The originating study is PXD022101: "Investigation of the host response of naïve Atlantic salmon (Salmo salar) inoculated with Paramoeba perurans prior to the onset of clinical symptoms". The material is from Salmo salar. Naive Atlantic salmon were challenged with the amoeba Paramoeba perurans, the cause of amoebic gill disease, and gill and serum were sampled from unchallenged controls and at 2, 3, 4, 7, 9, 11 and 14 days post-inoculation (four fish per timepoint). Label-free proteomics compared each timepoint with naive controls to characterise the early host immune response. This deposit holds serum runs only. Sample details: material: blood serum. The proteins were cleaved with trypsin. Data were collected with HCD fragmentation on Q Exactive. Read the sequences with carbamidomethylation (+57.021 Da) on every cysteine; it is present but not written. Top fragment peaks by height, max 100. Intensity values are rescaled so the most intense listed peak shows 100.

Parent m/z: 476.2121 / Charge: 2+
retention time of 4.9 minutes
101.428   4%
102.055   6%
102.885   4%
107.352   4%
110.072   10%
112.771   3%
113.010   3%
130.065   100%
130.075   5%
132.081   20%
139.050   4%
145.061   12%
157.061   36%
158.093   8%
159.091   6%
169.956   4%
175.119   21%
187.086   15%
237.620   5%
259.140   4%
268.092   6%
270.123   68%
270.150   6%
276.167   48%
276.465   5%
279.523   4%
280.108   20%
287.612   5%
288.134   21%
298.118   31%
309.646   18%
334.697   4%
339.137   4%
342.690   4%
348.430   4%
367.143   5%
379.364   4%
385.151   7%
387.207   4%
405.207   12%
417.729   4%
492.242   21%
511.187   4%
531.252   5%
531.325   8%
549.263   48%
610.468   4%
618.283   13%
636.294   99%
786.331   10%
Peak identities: 175.119 y1+ | 276.167 y2+ | 405.207 y3+ | 492.242 y4+ | 549.263 y5+ | 636.294 y6+ | 158.093 y1-NH3+ | 259.140 y2-NH3+ | 237.620 y4-H2O++ | 531.252 y5-H2O+ | 618.283 y6-H2O+ | 309.646 y6-H2O++ | 298.118 b2-H2O+ | 385.151 b3-H2O+ | 102.055 a1+ | 288.134 a2+ | 145.061 internal SG | 159.091 imm W
First choice: EWSGSETR
Match confidence: almost certain, 99%
Could also be: -
PTMs: none | Molecular formula: C39H58N12O16 | Calculated monoisotopic mass: 950.4094 Da | Error: +0.3 ppm | Backbone bonds with an ion: 6 of 7 | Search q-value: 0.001 | Protein's organism: Salmo salar | Order not shown by the fragments: E1-W2